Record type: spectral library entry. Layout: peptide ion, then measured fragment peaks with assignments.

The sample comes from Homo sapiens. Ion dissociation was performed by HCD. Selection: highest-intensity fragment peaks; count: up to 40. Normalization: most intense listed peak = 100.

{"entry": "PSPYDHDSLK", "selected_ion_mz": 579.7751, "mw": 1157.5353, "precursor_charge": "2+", "mzs": [120.081,129.102,130.086,136.075,147.113,157.061,157.097,167.082,185.092,203.066,233.128,260.198,331.197,347.228,376.150,429.262,429.763,433.247,439.205,462.256,477.788,478.289,487.732,531.247,599.314,624.375,628.234,697.255,713.284,714.340,715.270,800.350,828.352,857.509,858.518,877.402,896.437,974.455,1043.469,1061.489], "intensities": [12,43,25,25,41,13,100,12,50,11,38,10,21,17,12,18,21,10,19,16,34,81,80,32,44,10,23,9,10,51,25,13,22,14,40,52,12,72,11,25], "ion": ["","y(1)-H2O","y(1)-NH3","imm(Y)","y(1)","","a(2)","b(2)-H2O","b(2)","internal-DS","","y(2)","","y(3)","internal-PYD","","","","y(7)^2","y(4)","","","y(8)^2","y(9)^2","y(5)","","internal-PYDHD","","","y(6)","internal-PYDHDS","","","","","y(7)","","y(8)","y(9)-H2O","y(9)"]}
Posterior probability: 99%

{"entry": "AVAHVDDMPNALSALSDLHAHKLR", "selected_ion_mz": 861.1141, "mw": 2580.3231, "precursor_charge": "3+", "mzs": [129.102,143.117,171.112,175.118,181.108,209.103,212.102,283.139,288.202,351.213,379.208,381.229,416.296,437.771,450.280,478.275,525.735,538.799,553.355,561.253,624.392,674.376,708.328,761.450,780.729,796.472,839.368,871.983,874.534,937.504,989.562,1050.459,1052.531,1076.592,1102.062,1121.500,1189.676,1260.712,1347.743,1460.831], "intensities": [17,17,16,40,17,33,53,40,22,39,74,23,25,25,20,30,31,18,42,39,54,20,39,47,17,81,100,47,47,17,30,20,26,87,22,38,40,29,93,23], "ion": ["","a(2)","b(2)","y(1)","internal-AH-CO","internal-AH","internal-PN","internal-PNA","y(2)","a(4)","b(4)","y(6)^2","y(3)","y(7)^2","a(5)","b(5)","b(10)^2","y(9)^2","y(4)","b(11)^2","y(5)","y(12)^2","b(7)","y(6)","y(21)^3","","b(8)","y(16)^2","y(7)","y(17)^2","y(8)","b(10)","y(19)^2","y(9)","y(20)^2","b(11)","y(10)","y(11)","y(12)","y(13)"]}
Posterior probability: 99%

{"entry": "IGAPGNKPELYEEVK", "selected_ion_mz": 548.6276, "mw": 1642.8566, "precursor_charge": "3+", "mzs": [102.055,120.081,129.103,130.087,136.076,141.103,143.118,147.113,155.082,171.113,197.130,226.119,242.150,246.181,269.125,283.141,340.187,380.194,397.221,468.243,468.581,504.262,579.783,623.315,653.341,667.327,693.856,701.864,736.400,737.387,765.887,766.396,780.420,906.378,915.747,1006.513,1134.593,1138.148,1157.520,1545.641], "intensities": [19,21,38,16,6,6,8,21,6,100,6,8,22,21,23,7,6,8,32,32,33,5,5,5,14,8,5,63,5,15,16,27,7,5,5,66,5,5,12,4], "ion": ["imm(E)","","y(1)-H2O","y(1)-NH3","imm(Y)","","a(2)","y(1)","internal-PG","b(2)","","internal-GAP","b(3)","y(2)","internal-PGN","internal-GAPG","internal-PEL","","internal-PGNK","y(12)^3","y(12)^3 isotope","y(4)","","internal-PGNKPE","y(11)^2","y(5)","","y(12)^2","","y(13)^2","y(14)^2","y(14)^2 isotope","y(6)","","","y(8)","y(9)","","",""]}
Posterior probability: 99%

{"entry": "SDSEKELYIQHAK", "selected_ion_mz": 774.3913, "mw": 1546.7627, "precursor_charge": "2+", "mzs": [110.072,129.103,136.076,147.113,186.124,203.067,209.104,218.151,240.136,255.510,272.090,280.839,290.099,297.161,343.253,355.210,401.134,419.145,426.896,483.271,514.269,596.357,628.004,663.336,666.315,673.363,675.240,676.284,701.841,716.317,744.935,745.403,759.415,765.385,765.896,789.370,872.501,1001.551,1005.786,1193.591], "intensities": [40,84,13,10,20,13,12,17,11,9,11,9,15,10,10,48,18,13,10,17,13,40,13,18,13,48,12,44,22,14,100,22,44,25,15,16,45,62,13,22], "ion": ["imm(H)","y(1)-H2O","imm(Y)","y(1)","","b(2)","internal-HA","y(2)","","","b(3)-H2O","","b(3)","","","y(3)","b(4)-H2O","b(4)","","y(4)","","y(5)","","","","y(11)^2","","b(6)","","","","","y(6)","parent-H2O^2","","b(7)","y(7)","y(8)","","b(10)"]}
Posterior probability: 99%

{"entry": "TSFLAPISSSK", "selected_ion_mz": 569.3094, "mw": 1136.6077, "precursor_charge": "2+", "mzs": [110.876,116.071,120.081,120.089,129.102,143.081,161.092,171.075,183.149,189.087,207.113,211.143,224.102,233.164,235.107,260.086,261.158,284.007,298.175,309.677,318.143,321.176,332.194,336.154,367.197,385.682,408.207,421.244,521.291,567.645,600.339,600.849,618.344,622.759,666.842,671.371,689.380,699.887,802.464,949.536], "intensities": [3,4,88,5,4,7,19,5,7,13,3,4,3,28,4,3,17,4,3,4,47,12,4,11,4,3,28,4,4,3,13,4,100,4,4,12,95,3,31,21], "ion": ["","","imm(F)","","y(1)-H2O","","a(2)","b(2)-H2O","internal-PI-CO","b(2)","internal-SF-CO","internal-PI","","internal-FL-CO","internal-SF","","internal-FL","","internal-PIS","y(6)^2","b(3)-H2O","y(3)","internal-FLA","b(3)","","","y(4)","","y(5)","","y(6)-H2O","","y(6)","","","y(7)-H2O","y(7)","","y(8)","y(9)"]}
Posterior probability: 99%

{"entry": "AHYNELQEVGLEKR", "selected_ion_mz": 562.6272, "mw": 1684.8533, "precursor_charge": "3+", "mzs": [110.072,120.082,129.103,136.076,136.088,175.120,181.109,192.077,209.104,231.114,240.135,241.083,258.110,261.089,278.115,294.954,301.686,303.215,351.220,354.160,357.178,372.168,407.157,432.258,486.213,544.219,545.345,564.357,566.225,602.365,615.254,695.269,701.434,728.342,823.364,830.479,856.398,941.515,958.525,985.445], "intensities": [16,22,25,14,9,43,12,27,58,33,7,10,10,8,12,8,14,55,8,8,9,14,12,17,13,10,13,20,10,100,55,9,50,25,14,38,9,12,16,13], "ion": ["imm(H)","","","imm(Y)","","y(1)","a(2)","","b(2)","","","","internal-QE","","internal-YN","","y(5)^2","y(2)","y(6)^2","b(3)-H2O","internal-NEL","b(3)","internal-YNE","y(3)","b(4)","internal-HYNE","y(4)","","","y(5)","b(5)","","y(6)","b(6)","","y(7)","b(7)","y(8)-NH3","","b(8)"]}
Posterior probability: 99%